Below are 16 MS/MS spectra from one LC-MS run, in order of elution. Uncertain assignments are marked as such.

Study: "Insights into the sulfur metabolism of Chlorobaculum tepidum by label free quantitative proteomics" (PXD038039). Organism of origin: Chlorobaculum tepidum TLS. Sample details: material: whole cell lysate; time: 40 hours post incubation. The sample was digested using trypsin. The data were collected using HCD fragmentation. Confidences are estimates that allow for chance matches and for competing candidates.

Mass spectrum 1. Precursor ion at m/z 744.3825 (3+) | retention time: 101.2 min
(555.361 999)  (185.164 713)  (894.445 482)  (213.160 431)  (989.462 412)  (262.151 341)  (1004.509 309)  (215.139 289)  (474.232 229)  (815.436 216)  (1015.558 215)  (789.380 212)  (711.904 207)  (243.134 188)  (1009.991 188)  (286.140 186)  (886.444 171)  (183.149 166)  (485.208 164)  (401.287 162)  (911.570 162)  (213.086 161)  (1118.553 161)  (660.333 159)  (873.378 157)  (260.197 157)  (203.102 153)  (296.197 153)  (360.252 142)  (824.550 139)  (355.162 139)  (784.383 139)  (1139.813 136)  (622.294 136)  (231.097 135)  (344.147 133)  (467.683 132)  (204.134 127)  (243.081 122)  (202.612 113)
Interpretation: IVTEPLGGAHHNPEQMASTLK picked at isotope +1 [90%]
Monoisotopic mass: 2229.1212 Da
Assignments:
* 185.164 = a2
* 213.160 = b2
* 260.197 = y2
* 296.197 = b3-H2O
* 355.162 = internal PEQ
* 789.380 = y15²⁺
* 894.445 = y17²⁺
* 1004.509 = y9
* 1118.553 = y10

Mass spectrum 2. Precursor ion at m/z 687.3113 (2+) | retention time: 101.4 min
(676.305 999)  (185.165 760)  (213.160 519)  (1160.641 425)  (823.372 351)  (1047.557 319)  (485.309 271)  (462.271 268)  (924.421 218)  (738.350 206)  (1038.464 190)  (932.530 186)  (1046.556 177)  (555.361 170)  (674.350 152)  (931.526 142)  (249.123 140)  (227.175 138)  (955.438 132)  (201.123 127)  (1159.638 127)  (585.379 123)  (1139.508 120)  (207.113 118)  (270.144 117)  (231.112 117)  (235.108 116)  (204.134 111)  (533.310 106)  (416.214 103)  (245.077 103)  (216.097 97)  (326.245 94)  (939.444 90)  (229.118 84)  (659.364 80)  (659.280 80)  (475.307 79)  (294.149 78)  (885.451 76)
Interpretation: FSTNTFPSW[Oxidation]DR [65%]; else none of these [35%]
Assignments:
* 207.113 = a2
* 235.108 = b2
* 659.280 = y5-NH3
* 676.305 = y5
* 823.372 = y6
* 924.421 = y7
* 1038.464 = y8
* 1139.508 = y9

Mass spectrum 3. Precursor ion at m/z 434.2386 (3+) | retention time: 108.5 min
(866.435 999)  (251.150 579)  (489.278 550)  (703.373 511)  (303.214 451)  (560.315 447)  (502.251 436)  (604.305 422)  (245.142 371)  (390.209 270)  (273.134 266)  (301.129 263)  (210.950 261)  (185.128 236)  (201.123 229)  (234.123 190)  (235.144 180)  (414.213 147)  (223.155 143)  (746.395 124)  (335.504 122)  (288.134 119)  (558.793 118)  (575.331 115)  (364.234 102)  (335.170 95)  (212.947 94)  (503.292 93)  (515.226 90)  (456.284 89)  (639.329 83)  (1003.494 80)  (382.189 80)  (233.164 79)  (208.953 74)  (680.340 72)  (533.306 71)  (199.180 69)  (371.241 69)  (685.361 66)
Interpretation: ALLHYVDGEKR [99%]
Monoisotopic mass: 1299.6935 Da
Assignments:
* 185.128 = b2
* 223.155 = internal LH-CO
* 245.142 = y4²⁺
* 251.150 = internal LH
* 273.134 = internal HY-CO
* 301.129 = internal HY
* 303.214 = y2
* 335.170 = y8³⁺
* 364.234 = internal LLH
* 414.213 = internal LHY
* 489.278 = y4
* 502.251 = y8²⁺
* 515.226 = internal HYVD
* 558.793 = y9²⁺
* 604.305 = y5
* 685.361 = y6-H2O
* 703.373 = y6
* 866.435 = y7
* 1003.494 = y8

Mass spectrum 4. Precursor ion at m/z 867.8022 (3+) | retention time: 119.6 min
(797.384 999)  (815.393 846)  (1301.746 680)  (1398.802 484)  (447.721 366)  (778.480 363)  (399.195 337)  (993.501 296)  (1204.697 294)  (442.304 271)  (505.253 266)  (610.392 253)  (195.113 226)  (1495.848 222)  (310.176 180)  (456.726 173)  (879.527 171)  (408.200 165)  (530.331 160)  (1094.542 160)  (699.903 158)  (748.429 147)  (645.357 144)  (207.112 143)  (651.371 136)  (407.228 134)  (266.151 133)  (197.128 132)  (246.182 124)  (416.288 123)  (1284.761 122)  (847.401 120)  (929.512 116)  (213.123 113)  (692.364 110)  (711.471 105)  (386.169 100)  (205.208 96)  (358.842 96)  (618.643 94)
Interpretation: PPAPSTYTPPPPPPPVETPAPAPVVK [90%]
Monoisotopic mass: 2600.3890 Da
Assignments:
* 195.113 = b2
* 197.128 = internal PV
* 246.182 = y2
* 266.151 = b3
* 442.304 = y4
* 610.392 = y6
* 651.371 = y13²⁺
* 699.903 = y14²⁺
* 748.429 = y15²⁺
* 778.480 = y8
* 797.384 = b8-H2O
* 815.393 = b8
* 879.527 = y9
* 1204.697 = y12
* 1301.746 = y13
* 1398.802 = y14
* 1495.848 = y15

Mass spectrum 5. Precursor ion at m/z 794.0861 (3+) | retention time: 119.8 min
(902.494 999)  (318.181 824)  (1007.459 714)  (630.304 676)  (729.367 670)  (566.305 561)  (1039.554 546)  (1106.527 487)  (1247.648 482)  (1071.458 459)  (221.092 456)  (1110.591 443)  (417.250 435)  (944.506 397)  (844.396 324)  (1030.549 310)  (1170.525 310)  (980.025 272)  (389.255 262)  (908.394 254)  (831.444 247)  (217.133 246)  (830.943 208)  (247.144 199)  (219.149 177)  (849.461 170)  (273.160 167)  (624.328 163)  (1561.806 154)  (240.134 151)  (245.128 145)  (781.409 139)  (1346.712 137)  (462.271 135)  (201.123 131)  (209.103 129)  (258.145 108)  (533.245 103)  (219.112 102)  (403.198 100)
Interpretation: YGVTAGGLVNTVHAHPTLSETVR picked at isotope +1 [99%]
Monoisotopic mass: 2378.2343 Da
Assignments:
* 221.092 = b2
* 240.134 = internal GVT-H2O
* 258.145 = internal GVT
* 403.198 = b4-H2O
* 624.328 = y11²⁺
* 781.409 = y14²⁺
* 830.943 = y15²⁺
* 831.444 = y15²⁺ isotope
* 902.494 = y8
* 944.506 = y18²⁺
* 980.025 = y19²⁺
* 1030.549 = y20²⁺
* 1039.554 = y9
* 1110.591 = y10
* 1247.648 = y11
* 1346.712 = y12
* 1561.806 = y14

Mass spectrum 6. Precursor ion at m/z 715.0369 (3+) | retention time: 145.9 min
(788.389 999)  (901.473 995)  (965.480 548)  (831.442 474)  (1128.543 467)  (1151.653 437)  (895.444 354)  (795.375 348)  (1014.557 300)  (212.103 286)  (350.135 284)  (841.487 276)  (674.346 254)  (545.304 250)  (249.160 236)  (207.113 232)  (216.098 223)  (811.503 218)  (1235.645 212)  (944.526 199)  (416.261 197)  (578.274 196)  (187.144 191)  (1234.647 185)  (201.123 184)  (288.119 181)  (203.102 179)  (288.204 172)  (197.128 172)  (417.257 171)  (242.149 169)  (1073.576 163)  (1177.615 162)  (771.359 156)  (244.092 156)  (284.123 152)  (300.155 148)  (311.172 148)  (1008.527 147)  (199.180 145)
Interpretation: NGHLNTSALGYILNEEQIR picked at isotope +1 [99%]
Monoisotopic mass: 2141.0865 Da
Assignments:
* 216.098 = internal NT
* 242.149 = internal QI
* 244.092 = internal NE
* 288.204 = y2
* 416.261 = y3
* 545.304 = y4
* 674.346 = y5
* 771.359 = y6-NH3
* 788.389 = y6
* 795.375 = b8
* 901.473 = y7
* 965.480 = b10
* 1014.557 = y8
* 1128.543 = b11
* 1177.615 = y9
* 1234.647 = y10
* 1235.645 = y10 isotope

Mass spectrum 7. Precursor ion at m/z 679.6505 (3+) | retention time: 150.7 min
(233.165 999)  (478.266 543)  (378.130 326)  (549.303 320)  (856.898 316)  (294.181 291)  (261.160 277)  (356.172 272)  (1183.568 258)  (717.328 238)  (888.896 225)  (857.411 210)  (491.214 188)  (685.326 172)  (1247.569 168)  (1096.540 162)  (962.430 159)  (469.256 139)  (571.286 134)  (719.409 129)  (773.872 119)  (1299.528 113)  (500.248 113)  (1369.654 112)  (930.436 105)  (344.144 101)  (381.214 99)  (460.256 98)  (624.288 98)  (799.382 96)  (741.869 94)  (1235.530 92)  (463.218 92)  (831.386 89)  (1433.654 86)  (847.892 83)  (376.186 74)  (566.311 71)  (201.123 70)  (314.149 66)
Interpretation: not identified

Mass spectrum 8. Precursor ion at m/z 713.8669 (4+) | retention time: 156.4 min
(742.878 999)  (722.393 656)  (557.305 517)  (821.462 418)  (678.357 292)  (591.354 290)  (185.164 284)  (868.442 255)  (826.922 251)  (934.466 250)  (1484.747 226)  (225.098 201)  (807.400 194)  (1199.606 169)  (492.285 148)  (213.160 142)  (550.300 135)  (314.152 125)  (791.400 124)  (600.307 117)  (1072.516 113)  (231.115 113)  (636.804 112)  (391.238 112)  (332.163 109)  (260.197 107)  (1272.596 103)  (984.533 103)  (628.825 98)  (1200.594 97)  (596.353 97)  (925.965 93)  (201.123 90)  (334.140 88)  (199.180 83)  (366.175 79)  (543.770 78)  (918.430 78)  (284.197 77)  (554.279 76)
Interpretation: VIAEHQPSSHLGLDPATNYVMVTMLK picked at isotope +1 [90%]; else VIAEHQPSSHLGLDPATN[Deamidated]YVMVTMLK [10%]
The 1 Da shift has two readings: isotope or deamidation.
Monoisotopic mass: 2850.4408 Da
Assignments under the best match:
* 185.164 = a2
* 201.123 = internal VT
* 213.160 = b2
* 225.098 = internal SH
* 231.115 = internal VM
* 260.197 = y2
* 284.197 = b3
* 314.152 = internal MVT-H2O
* 332.163 = internal MVT
* 391.238 = y3
* 492.285 = y4
* 543.770 = b10²⁺
* 550.300 = b5
* 591.354 = y5
* 600.307 = b11²⁺
* 628.825 = b12²⁺
* 678.357 = b6
* 722.393 = y6
* 742.878 = b14²⁺
* 791.400 = b15²⁺
* 821.462 = y7
* 826.922 = b16²⁺
* 868.442 = b17-H2O²⁺
* 934.466 = b18²⁺
* 984.533 = y8
* 1199.606 = b11
* 1484.747 = b14

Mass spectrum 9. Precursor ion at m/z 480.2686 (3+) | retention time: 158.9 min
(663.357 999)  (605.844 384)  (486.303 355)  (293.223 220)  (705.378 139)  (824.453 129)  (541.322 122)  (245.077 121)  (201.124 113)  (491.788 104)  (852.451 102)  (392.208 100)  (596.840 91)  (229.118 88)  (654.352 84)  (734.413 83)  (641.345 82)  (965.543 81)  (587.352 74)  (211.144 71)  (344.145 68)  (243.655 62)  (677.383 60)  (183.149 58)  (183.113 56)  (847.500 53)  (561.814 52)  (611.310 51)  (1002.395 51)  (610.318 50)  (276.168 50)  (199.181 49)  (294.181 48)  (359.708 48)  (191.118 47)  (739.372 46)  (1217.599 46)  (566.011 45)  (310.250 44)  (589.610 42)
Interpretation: no reliable match

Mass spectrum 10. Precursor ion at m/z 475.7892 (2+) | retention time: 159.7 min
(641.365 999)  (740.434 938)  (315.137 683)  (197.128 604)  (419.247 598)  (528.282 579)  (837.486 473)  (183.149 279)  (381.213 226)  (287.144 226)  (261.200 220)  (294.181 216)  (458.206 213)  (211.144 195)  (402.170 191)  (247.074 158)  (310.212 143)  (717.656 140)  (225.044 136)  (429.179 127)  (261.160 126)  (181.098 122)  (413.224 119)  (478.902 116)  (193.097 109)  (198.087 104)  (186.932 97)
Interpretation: LPVIFSFK [99%]
Monoisotopic mass: 949.5637 Da
Assignments:
* 183.149 = a2
* 197.128 = internal PV
* 211.144 = b2
* 261.160 = internal IF
* 294.181 = y2
* 310.212 = b3
* 381.213 = y3
* 419.247 = y7²⁺
* 528.282 = y4
* 641.365 = y5
* 740.434 = y6
* 837.486 = y7

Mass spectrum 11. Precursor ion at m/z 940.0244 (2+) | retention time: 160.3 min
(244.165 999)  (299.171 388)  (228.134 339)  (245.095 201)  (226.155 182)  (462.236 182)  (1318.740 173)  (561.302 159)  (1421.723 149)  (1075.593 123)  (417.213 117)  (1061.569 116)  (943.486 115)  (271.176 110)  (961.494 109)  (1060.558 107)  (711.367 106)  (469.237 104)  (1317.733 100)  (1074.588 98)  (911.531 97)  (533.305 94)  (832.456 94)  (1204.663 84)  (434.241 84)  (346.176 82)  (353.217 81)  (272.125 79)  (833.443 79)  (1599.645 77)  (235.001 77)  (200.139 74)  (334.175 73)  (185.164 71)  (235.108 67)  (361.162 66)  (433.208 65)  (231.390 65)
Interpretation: GGIAYVLEKEYGIQIPK picked at isotope +1 [99%]
Monoisotopic mass: 1877.0299 Da
Assignments:
* 200.139 = a3
* 226.155 = y2-H2O
* 228.134 = b3
* 235.108 = internal AY
* 244.165 = y2
* 271.176 = a4
* 299.171 = b4
* 334.175 = internal AYV
* 434.241 = a5
* 462.236 = b5
* 533.305 = a6
* 561.302 = b6
* 1060.558 = b10
* 1061.569 = b10 isotope
* 1075.593 = y9
* 1204.663 = y10
* 1317.733 = y11
* 1318.740 = y11 isotope

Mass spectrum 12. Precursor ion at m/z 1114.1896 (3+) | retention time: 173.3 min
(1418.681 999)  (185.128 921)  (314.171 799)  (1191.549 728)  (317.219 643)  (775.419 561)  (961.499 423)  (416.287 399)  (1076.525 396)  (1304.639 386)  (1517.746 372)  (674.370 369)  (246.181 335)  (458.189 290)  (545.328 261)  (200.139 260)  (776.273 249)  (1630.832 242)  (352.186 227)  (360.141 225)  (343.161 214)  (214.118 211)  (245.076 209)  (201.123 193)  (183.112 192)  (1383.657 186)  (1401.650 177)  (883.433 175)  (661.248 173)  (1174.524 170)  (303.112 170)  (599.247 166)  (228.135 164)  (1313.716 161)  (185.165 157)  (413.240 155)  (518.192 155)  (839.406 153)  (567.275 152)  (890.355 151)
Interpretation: AIEVNGMSVETDENGYLVNLDDWTEEVAVK picked at isotope +1 [70%]; else AIEVNGMSVETDEN[Deamidated]GYLVNLDDWTEEVAVK [30%]
The 1 Da shift has two readings: isotope or deamidation.
Assignments under the best match:
* 185.128 = b2
* 200.139 = internal NL-CO
* 214.118 = internal VN
* 228.135 = internal NL
* 245.076 = internal DE
* 246.181 = y2
* 303.112 = internal NGM
* 314.171 = b3
* 317.219 = y3
* 343.161 = internal EVN
* 360.141 = internal TEE
* 413.240 = b4
* 416.287 = y4
* 458.189 = internal NLDD
* 518.192 = internal DDWT
* 545.328 = y5
* 567.275 = b6-NH3
* 674.370 = y6
* 775.419 = y7
* 883.433 = b9-H2O
* 961.499 = y8
* 1076.525 = y9
* 1174.524 = y10-NH3
* 1191.549 = y10
* 1304.639 = y11
* 1401.650 = y12-NH3
* 1418.681 = y12
* 1517.746 = y13
* 1630.832 = y14

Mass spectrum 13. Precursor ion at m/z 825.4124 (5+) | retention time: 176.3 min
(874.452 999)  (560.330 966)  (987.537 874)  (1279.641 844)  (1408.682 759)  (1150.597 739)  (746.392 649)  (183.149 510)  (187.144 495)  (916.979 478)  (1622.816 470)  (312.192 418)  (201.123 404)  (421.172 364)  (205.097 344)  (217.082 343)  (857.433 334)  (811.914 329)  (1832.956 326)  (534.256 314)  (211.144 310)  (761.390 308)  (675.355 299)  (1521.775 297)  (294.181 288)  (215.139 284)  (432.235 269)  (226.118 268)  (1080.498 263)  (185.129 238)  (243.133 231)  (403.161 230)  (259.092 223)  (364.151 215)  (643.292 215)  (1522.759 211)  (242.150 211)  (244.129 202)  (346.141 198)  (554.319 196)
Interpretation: IGFTDIAGTVDKTM[Oxidation]QAHEAWTPITLEEYLQADKWAR picked at isotope +1 [70%]; else IGFTDIAGTVDKTMQAHEAW[Oxidation]TPITLEEYLQADKWAR picked at isotope +1 [20%]
Too few site-determining ions to place the modification firmly.
Assignments under the best match:
* 183.149 = internal PI-CO
* 185.129 = internal IA
* 187.144 = internal IT-CO
* 201.123 = internal TV
* 205.097 = internal GF
* 211.144 = internal PI
* 215.139 = internal IT
* 217.082 = internal TD
* 242.150 = internal LQ
* 243.133 = internal LE
* 244.129 = internal DK
* 259.092 = internal EE
* 294.181 = internal TPI-H2O
* 312.192 = internal TPI
* 346.141 = internal FTD-H2O
* 364.151 = internal FTD
* 421.172 = internal GFTD
* 432.235 = y3
* 534.256 = b5
* 554.319 = internal PITLE
* 560.330 = y4
* 675.355 = y5
* 746.392 = y6
* 761.390 = y12²⁺
* 811.914 = y13²⁺
* 857.433 = y7-NH3
* 874.452 = y7
* 916.979 = y15²⁺
* 987.537 = y8
* 1150.597 = y9
* 1279.641 = y10
* 1408.682 = y11
* 1521.775 = y12
* 1622.816 = y13
* 1832.956 = y15

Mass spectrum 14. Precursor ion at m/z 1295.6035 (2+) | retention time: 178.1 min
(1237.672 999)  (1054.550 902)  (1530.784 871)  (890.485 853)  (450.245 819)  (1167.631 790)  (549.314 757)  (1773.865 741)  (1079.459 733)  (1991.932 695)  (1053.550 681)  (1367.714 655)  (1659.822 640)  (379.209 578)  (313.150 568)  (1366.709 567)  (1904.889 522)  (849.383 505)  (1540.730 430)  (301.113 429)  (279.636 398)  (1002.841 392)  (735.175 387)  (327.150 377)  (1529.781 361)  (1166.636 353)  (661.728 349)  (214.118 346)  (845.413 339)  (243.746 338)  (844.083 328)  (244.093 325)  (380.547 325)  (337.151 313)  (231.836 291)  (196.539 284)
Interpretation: VNGESISMNEYEALYNNIVAGFR [90%]
Monoisotopic mass: 2589.2170 Da
Assignments:
* 214.118 = b2
* 301.113 = internal NGE
* 379.209 = y3
* 450.245 = y4
* 549.314 = y5
* 890.485 = y8
* 1053.550 = y9
* 1166.636 = y10
* 1237.672 = y11
* 1366.709 = y12
* 1367.714 = y12 isotope
* 1529.781 = y13

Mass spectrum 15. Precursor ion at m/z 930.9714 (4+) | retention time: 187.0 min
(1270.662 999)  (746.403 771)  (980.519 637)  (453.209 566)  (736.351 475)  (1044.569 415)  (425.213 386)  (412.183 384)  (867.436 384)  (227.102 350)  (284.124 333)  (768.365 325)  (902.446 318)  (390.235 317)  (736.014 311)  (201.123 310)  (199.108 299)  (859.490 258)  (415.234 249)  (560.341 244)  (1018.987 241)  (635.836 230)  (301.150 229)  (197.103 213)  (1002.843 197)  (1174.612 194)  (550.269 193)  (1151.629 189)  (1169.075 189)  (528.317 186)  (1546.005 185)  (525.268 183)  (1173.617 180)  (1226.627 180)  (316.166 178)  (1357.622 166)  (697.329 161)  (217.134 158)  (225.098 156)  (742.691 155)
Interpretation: VESHPFAVLIGEFDHYGHTSLLPEGQIGEGITAAK picked at isotope +1 [90%]
Monoisotopic mass: 3718.8631 Da
Assignments:
* 197.103 = internal SH-CO
* 199.108 = internal PE-CO
* 201.123 = a2
* 225.098 = internal SH
* 227.102 = internal PE
* 284.124 = internal PEG
* 316.166 = internal PFA
* 390.235 = y4
* 412.183 = internal PEGQ
* 415.234 = internal PFAV
* 425.213 = b8-H2O²⁺
* 453.209 = b4
* 525.268 = internal PEGQI
* 528.317 = internal PFAVL
* 560.341 = y6
* 635.836 = y13²⁺
* 697.329 = b6
* 746.403 = y8
* 768.365 = b7
* 859.490 = y9
* 867.436 = b8
* 980.519 = b9
* 1044.569 = y11
* 1169.075 = b21²⁺
* 1173.617 = y12
* 1174.612 = y12 isotope
* 1270.662 = y13

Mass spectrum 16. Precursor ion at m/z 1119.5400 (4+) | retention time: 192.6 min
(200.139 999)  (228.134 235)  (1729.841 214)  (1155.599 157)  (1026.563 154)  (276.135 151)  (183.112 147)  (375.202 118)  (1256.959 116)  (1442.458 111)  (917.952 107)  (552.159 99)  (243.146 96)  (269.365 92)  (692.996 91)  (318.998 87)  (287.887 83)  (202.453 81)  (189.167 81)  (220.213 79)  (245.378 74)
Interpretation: NIFQSDNPEEMMLAVNKIVHEGFTPNEAYEYFNTLVAAK picked at isotope +1 [55%]; else none of these [45%]
Assignments:
* 200.139 = a2
* 228.134 = b2
* 243.146 = internal NK
* 276.135 = internal FQ
* 375.202 = b3
* 1026.563 = y9
* 1155.599 = y10
* 1729.841 = y15